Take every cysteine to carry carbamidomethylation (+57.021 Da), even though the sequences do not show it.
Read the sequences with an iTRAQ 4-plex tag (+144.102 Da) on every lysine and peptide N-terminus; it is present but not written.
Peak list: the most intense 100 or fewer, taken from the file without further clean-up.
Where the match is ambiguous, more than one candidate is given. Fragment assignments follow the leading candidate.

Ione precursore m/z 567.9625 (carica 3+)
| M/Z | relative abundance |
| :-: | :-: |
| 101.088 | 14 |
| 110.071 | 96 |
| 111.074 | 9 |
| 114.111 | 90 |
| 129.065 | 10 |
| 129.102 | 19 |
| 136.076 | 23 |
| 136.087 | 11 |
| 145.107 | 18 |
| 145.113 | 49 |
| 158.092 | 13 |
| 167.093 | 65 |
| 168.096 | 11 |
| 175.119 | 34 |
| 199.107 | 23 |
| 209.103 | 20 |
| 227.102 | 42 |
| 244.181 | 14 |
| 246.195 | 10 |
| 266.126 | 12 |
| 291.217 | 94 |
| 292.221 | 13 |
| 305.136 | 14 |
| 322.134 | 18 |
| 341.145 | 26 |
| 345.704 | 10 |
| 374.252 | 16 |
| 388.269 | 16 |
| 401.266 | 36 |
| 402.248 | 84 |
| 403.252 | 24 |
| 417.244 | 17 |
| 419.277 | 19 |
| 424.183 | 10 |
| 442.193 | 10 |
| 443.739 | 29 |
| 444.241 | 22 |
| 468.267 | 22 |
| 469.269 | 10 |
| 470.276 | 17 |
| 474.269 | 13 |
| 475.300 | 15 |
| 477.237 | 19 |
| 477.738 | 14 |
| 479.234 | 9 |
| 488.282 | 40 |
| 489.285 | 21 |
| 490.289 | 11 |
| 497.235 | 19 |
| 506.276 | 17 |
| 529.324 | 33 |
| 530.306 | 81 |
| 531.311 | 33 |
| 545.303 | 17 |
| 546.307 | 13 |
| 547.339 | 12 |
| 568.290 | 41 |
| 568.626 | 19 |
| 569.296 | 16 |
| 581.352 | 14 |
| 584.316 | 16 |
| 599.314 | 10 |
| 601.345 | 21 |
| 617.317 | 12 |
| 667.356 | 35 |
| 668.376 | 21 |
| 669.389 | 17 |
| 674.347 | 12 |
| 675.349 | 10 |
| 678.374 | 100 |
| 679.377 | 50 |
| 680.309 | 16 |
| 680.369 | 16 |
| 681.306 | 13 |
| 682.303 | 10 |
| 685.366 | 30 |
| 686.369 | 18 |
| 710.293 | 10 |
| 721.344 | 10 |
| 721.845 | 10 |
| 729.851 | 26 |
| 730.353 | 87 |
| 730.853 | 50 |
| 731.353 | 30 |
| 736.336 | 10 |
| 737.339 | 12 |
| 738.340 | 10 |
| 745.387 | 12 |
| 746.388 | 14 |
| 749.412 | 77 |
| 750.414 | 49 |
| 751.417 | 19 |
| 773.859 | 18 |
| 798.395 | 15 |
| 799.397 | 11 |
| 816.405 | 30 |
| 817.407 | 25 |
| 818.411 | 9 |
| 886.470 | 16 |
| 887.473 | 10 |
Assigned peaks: 678.374 (y4), 110.071 (immonium H), 291.217 (y1), 114.111 (reporter), 402.248 (y2-17), 530.306 (y3-17), 749.412 (y5), 679.377 (y4 isotope), 750.414 (y5 isotope), 227.102 (int. PE), 401.266 (y2-18), 667.356 (b5-18), 529.324 (y3-18), 531.311 (y3-17 isotope), 816.405 (b6), 685.366 (b5), 443.739 (y6^2+), 729.851 (y11^2+), 341.145 (int. PEN), 817.407 (b6 isotope), 403.252 (y2-17 isotope), 199.107 (int. PE-28), 444.241 (y6^2+ isotope), 209.103 (int. HA), 419.277 (y2), 751.417 (y5 2nd isotope), 477.237 (b7^2+), 686.369 (b5 isotope), 470.276 (b3), 886.470 (y6), 584.316 (b4), 798.395 (b6-18), 477.738 (b7^2+ isotope), 244.181 (b1), 292.221 (y1 isotope), 547.339 (y3), 799.397 (b6-18 isotope), 721.344 (y11-17^2+), 710.293 (int. PENTMH), 887.473 (y6 isotope), 721.845 (y11-17^2+ isotope), 442.193 (int. PENT), 111.074 (immonium H isotope), 818.411 (b6 2nd isotope)
Interpretation: VPENTMHAMQQK
Conf.: secure
Close rivals: nothing close
PTMs: only the fixed ones; Source protein: Alpha-actinin-1 (ACTN1, P12814); Position in protein: 301-312; Residues the ladder does not order: P2-E3

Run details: The sample was sourced from Homo sapiens. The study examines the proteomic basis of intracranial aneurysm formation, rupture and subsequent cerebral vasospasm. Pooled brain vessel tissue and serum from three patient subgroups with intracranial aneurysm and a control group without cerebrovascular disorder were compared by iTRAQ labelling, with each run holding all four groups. Pooled tissue disrupted in liquid nitrogen, lysed in 0.5% SDS/100 mM TEAB, BCA assay; serum pooled and depleted with MARS-14 column; iTRAQ labelling; LC-MS/MS on LTQ Orbitrap. Sample conditions: material: brain vessel tissue; groups in itraq mix: control and three intracranial aneurysm subgroups (pooled). Digestion: trypsin. The fragmentation method was HCD, and the measurements were made on LTQ Orbitrap.